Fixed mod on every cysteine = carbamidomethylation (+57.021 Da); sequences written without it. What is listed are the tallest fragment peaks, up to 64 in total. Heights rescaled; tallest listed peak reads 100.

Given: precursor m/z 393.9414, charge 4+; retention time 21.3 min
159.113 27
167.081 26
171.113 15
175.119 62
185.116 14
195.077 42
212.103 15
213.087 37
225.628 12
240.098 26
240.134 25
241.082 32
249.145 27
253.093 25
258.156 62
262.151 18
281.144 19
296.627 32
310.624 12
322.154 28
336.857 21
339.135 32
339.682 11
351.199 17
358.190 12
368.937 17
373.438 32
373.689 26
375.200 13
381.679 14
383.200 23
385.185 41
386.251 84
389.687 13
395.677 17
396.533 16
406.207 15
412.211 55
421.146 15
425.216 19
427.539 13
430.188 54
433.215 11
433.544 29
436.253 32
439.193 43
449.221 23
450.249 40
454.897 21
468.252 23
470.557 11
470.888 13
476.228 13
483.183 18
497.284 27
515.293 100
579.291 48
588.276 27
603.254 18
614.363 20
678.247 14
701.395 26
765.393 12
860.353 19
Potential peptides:
1) QEQDHGLSVEKM[+15.9949]R, near certain
Chemical formula: C63H105N21O24S; Precursor mass error: +0.2 ppm; Explained intensity: 50%; Backbone bonds with an ion: 9 of 12; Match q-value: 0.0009
Marked peaks: 175.119 [y1] | 225.628 [y3++] | 240.098 [b2-H2O] | 241.082 [b2-NH3] | 258.156 [y2-CH4SO] | 281.144 [y4-H2O++] | 310.624 [b5-H2O++] | 322.154 [y2] | 339.135 [b6-H2O++] | 339.682 [y5++] | 351.199 [y6-CH4SO++] | 358.190 [y9+++] | 383.200 [y6++] | 386.251 [y3-CH4SO] | 389.687 [prec-NH3++++] | 395.677 [b7-H2O++] | 396.533 [y10+++] | 436.253 [y8-CH4SO++] | 439.193 [b8-H2O++] | 450.249 [y3] | 468.252 [y8++] | 483.183 [b4-H2O] | 515.293 [y4-CH4SO] | 579.291 [y4] | 614.363 [y5-CH4SO] | 678.247 [b6-NH3] | 701.395 [y6-CH4SO] | 765.393 [y6]

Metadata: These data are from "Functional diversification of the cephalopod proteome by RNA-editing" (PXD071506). The study covers Homo sapiens and Doryteuthis pealeii. enzyme=trypsin. For these measurements the instrument was Orbitrap Exploris 480 and fragmentation was done by HCD.